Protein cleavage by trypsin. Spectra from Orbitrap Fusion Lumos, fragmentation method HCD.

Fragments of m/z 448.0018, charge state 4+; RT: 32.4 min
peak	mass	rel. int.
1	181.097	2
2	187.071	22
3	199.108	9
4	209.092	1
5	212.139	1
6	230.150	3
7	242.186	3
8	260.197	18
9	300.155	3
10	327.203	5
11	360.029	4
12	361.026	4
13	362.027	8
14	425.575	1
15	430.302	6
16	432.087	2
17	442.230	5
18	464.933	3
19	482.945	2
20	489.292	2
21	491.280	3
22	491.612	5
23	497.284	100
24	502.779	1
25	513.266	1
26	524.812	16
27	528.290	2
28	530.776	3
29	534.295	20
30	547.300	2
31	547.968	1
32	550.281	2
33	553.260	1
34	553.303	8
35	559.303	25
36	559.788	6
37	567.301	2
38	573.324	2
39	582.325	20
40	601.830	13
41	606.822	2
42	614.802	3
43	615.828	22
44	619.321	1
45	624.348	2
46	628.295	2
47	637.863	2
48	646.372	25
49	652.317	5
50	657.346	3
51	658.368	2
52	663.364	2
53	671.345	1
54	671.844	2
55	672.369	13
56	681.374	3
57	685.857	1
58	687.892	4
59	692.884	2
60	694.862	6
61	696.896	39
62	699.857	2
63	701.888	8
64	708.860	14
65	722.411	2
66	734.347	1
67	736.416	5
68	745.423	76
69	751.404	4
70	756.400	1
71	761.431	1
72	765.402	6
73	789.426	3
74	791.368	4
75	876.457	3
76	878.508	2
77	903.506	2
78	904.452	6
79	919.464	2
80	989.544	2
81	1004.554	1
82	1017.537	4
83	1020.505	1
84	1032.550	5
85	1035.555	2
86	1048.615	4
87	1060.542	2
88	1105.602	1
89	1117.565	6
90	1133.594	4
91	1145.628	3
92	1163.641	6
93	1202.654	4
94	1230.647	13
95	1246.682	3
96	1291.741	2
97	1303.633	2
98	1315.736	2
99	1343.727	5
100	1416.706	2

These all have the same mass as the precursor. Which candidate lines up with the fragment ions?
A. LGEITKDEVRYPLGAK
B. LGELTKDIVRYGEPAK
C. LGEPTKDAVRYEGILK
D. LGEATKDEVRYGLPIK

The answer is C, LGEPTKDAVRYEGILK.

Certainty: 99%
Fragment annotation: PT-H2O internal 181.10, GE internal 187.07, PT internal 199.11, TK-H2O internal 212.14, TK internal 230.15, y2-H2O 242.19, y2 260.20, b3 300.16, PTK internal 327.20, y4 430.30, PTKD internal 442.23, y12³⁺ 464.93, y8²⁺ 489.29, y13³⁺ 497.28, PTKDA internal 513.27, y9²⁺ 524.81, b10²⁺ 534.30, y15³⁺ 559.30, y10-H2O²⁺ 573.32, y10²⁺ 582.33, b11-H2O²⁺ 606.82, b11²⁺ 615.83, y11-NH3²⁺ 637.86, y11²⁺ 646.37, b12-H2O²⁺ 671.35, b12-H2O²⁺ 13C 671.84, y12-H2O²⁺ 687.89, y12²⁺ 696.90, b13-H2O²⁺ 699.86, b13²⁺ 708.86, y6 722.41, y13-H2O²⁺ 736.42, y13²⁺ 745.42, b14-H2O²⁺ 756.40, b14²⁺ 765.40, y7 878.51, y9 1048.62, y10-H2O 1145.63, y10 1163.64, a11 1202.65, b11 1230.65, y11 1291.74, b13 1416.71